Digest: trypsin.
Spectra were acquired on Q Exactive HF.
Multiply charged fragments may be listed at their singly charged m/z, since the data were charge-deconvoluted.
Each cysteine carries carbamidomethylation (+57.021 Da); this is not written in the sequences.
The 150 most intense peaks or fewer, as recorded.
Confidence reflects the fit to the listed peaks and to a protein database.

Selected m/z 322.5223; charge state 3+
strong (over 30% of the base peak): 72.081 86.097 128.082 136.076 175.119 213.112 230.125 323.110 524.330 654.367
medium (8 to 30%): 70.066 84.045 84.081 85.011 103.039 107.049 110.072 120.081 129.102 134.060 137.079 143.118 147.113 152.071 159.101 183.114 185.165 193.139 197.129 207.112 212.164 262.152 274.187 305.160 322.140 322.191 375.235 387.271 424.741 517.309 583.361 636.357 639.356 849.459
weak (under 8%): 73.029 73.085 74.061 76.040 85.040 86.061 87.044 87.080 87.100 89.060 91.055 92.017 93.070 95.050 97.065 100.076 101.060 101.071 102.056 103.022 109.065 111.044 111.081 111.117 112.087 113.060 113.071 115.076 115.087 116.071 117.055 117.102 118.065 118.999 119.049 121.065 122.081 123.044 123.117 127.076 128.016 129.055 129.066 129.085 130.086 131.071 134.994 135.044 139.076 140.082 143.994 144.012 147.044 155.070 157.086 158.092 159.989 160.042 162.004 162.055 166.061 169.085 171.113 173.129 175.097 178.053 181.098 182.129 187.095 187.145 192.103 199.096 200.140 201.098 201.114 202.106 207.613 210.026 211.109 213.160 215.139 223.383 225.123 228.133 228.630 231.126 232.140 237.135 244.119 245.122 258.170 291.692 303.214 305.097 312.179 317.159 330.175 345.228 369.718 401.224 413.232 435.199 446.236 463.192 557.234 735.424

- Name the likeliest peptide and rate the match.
  VQVDHIVR
Certainty: very strong

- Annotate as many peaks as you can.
  72.081 = V immonium | 86.097 = L/I immonium | 175.119 = y1 | 524.330 = y4 | 849.459 = y7-17 | 639.356 = y5 | 110.072 = H immonium | 387.271 = y3 | 274.187 = y2 | 424.741 = y7-18(2+) | 84.045 = Q-17 immonium | 158.092 = y1-17 | 112.087 = R-17 immonium | 200.140 = a2 | 369.718 = y6(2+) | 211.109 = b2-17 | 73.085 = V immonium 13C | 228.133 = b2 | 101.071 = Q immonium | 87.100 = L/I immonium 13C

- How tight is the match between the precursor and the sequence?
  Referenced to the computed m/z of 322.5224, the error is -0.4 ppm.